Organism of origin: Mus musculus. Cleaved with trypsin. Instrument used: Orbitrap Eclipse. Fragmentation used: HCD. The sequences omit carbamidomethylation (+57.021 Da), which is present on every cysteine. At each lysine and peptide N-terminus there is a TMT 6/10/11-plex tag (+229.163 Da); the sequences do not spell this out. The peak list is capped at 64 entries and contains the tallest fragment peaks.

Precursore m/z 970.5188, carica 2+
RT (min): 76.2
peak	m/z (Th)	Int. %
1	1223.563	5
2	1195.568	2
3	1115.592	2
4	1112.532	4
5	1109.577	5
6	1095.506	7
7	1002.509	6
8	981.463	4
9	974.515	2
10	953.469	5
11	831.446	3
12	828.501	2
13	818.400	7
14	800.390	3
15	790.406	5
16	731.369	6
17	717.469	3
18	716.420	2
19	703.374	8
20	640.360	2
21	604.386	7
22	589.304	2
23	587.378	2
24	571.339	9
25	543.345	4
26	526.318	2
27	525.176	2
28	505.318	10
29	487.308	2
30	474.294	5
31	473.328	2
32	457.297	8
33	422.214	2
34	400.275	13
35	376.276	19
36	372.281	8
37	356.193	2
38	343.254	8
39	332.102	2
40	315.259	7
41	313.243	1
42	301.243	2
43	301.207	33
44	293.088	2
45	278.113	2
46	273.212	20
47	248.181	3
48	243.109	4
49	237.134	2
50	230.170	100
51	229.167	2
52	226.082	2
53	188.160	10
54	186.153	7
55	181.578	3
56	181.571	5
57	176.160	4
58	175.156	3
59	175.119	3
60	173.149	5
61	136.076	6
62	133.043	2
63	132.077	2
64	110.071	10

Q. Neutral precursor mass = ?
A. 1939.023 Da, found by subtracting 1.00728 from the m/z and multiplying the difference by 2.

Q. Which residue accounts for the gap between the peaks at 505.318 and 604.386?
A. A difference of 99.068 is observed; it matches valine (V), residue mass 99.068.

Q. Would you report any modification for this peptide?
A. The answer is no.

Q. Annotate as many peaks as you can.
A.
imm C(cam)	133.04
imm Y	136.08
tag ion	230.17
int NQ	243.11
a1	273.21
int YN	278.11
b1	301.21
int GNC	332.10
int NQL	356.19
a2	372.28
y1	376.28
b2	400.28
b3	457.30
y2-H2O	487.31
y2	505.32
int NCSY	525.18
a4	543.35
b4	571.34
y3	604.39
a5	703.37
y4	717.47
b5	731.37
a6	790.41
b6-H2O	800.39
b6	818.40
y5-NH3	828.50
a7	953.47
b7	981.46
b8	1095.51
a9	1195.57
b9	1223.56

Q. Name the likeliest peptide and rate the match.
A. {"AVGNCSYNQLVEK": "99%"}

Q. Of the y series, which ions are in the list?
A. y1, y2, y3 and y4.

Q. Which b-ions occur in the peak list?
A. b1, b2, b3, b4, b5, b6, b7, b8 and b9.